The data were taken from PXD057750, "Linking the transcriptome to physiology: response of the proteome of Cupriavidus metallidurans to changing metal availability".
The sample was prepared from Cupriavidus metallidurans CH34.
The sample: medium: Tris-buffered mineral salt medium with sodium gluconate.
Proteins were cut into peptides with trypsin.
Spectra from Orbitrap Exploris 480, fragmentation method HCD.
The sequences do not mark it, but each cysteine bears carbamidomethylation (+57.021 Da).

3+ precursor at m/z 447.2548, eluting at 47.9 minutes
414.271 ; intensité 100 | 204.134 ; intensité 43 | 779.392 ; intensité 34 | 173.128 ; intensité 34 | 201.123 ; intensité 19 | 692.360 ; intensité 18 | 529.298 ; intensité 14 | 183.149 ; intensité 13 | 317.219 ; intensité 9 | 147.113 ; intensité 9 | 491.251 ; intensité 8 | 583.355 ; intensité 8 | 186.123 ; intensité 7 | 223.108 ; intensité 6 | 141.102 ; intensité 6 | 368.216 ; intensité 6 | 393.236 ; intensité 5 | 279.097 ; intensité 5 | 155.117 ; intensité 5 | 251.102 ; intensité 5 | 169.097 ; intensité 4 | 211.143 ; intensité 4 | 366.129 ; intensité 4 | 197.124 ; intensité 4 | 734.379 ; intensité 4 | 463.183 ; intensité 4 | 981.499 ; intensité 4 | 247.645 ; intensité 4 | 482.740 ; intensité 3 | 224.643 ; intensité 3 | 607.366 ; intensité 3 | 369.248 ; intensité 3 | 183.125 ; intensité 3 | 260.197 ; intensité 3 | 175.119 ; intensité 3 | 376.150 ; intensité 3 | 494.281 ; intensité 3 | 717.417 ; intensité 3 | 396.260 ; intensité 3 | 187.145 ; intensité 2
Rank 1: RVHTLQMDVLK
Certainty: strong, 90%
Mods: none; Chemical formula: C58H102N18O16S; Theoretical neutral mass: 1338.7442 Da; Matched intensity: 13%; Bonds covered: 7 of 10; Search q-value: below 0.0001; Source protein: Chromosome partition protein Smc (smc, Q1LNG7); Species: Cupriavidus metallidurans; Neutral mass: 1338.743 Da; Order not fixed by the main ion series: R1-H3, M7-D8
Explained peaks: y1 (147.113) | y2 (260.197) | b3 (393.236) | b3²⁺ (197.124) | b4 (494.281) | b4²⁺ (247.645) | b5 (607.366) | b6²⁺ (368.216) | b8 (981.499) | b8²⁺ (491.251) | b6-H2O (717.417) | b8-NH3²⁺ (482.740)